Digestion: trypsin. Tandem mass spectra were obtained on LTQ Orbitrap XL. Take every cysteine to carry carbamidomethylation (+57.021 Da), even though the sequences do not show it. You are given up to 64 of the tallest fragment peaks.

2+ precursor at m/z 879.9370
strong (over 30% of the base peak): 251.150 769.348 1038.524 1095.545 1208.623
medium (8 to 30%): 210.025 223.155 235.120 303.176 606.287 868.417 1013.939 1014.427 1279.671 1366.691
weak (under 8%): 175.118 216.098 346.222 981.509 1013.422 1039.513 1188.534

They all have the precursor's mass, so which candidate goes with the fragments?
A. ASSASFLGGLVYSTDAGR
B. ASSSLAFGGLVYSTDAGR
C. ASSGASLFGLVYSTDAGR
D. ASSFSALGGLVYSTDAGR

D

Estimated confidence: 99%
Assignments: 175.118 [y1+], 303.176 [y3+], 606.287 [y6+], 769.348 [y7+], 868.417 [y8+], 981.509 [y9+], 1038.524 [y10+], 1095.545 [y11+], 1208.623 [y12+], 1279.671 [y13+], 1366.691 [y14+]